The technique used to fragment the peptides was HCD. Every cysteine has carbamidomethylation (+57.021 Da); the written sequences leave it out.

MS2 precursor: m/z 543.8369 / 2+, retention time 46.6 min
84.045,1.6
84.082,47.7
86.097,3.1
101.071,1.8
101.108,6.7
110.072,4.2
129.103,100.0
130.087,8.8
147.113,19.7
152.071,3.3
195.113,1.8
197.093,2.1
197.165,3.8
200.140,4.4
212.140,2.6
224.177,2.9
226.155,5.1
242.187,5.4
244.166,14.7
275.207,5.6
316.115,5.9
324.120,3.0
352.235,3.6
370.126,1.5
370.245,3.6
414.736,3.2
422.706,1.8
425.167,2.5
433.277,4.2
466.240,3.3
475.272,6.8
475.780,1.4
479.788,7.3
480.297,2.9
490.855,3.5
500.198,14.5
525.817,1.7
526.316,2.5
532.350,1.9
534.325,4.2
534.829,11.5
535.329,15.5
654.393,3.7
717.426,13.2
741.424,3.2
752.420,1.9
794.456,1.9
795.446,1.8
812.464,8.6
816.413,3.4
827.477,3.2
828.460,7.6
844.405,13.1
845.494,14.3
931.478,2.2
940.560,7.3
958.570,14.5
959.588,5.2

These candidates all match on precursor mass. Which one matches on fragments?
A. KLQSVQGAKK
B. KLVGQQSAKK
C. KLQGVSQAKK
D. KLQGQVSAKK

The answer is D.

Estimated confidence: very strong
Peak labels: [(147.113, "y1"), (275.207, "y2"), (433.277, "y4"), (532.350, "y5"), (717.426, "y7"), (958.570, "y9"), (479.788, "y9++"), (242.187, "b2"), (370.245, "b3"), (654.393, "b6"), (741.424, "b7"), (812.464, "b8"), (940.560, "b9"), (129.103, "y1-H2O"), (130.087, "y1-NH3"), (827.477, "y8-H2O"), (828.460, "y8-NH3"), (414.736, "y8-NH3++"), (224.177, "b2-H2O"), (352.235, "b3-H2O"), (794.456, "b8-H2O"), (101.108, "a1"), (534.829, "precursor-H2O++"), (84.045, "Imm-Q-NH3"), (84.082, "Imm-K-NH3"), (86.097, "Imm-L/I"), (101.071, "Imm-Q")]